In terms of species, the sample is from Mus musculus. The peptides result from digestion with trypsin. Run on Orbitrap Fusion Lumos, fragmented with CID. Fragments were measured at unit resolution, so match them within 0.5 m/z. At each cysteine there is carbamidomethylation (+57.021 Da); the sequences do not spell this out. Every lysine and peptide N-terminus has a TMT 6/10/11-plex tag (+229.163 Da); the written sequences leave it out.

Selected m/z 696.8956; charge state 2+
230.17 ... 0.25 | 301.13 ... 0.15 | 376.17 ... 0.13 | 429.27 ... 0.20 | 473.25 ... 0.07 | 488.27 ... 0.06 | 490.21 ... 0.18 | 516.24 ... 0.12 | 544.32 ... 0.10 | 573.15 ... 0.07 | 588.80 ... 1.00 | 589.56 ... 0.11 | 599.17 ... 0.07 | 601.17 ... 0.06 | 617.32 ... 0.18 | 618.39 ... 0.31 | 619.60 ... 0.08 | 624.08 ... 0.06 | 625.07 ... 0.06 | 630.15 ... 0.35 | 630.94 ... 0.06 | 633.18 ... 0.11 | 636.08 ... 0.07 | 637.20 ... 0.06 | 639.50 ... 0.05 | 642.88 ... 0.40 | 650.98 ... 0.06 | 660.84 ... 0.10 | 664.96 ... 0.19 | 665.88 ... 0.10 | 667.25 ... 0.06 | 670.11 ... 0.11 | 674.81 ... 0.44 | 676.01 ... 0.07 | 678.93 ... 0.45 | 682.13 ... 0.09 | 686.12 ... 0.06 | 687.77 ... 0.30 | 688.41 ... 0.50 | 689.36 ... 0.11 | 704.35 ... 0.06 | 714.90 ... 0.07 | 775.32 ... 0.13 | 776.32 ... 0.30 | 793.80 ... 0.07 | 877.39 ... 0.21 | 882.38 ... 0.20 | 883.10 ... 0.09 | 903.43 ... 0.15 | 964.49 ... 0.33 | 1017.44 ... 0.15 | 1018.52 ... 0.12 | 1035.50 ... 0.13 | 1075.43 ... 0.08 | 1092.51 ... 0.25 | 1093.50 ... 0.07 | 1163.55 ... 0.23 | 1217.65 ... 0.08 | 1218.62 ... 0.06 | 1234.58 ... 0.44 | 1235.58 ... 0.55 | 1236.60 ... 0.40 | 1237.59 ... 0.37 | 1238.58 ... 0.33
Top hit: AQSTSAQNK, confident, 99%
Formula: C52[13C]8H103N15[15N]2O20
Calculated mass: 1391.7774 Da
Precursor error: -0.6 ppm
Explained intensity: 31%
Backbone bonds with an ion: 8 of 8
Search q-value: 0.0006
Neutral mass: 1391.777 Da
Stretches of unproven order: none
Fragment ions:
y1	376.17
y2	490.21
y3	618.39
y4	689.36
y5	776.32
y6	877.39
y7	964.49
y8	1092.51
b1	301.13
b2	429.27
b3	516.24
b4	617.32
b5	704.35
b6	775.32
b7	903.43
b8	1017.44
y2-17	473.25
y8-17	1075.43
b4-18	599.17
a3	488.27
p-18(2+)	687.77
b8 13C	1018.52
y8 13C	1093.50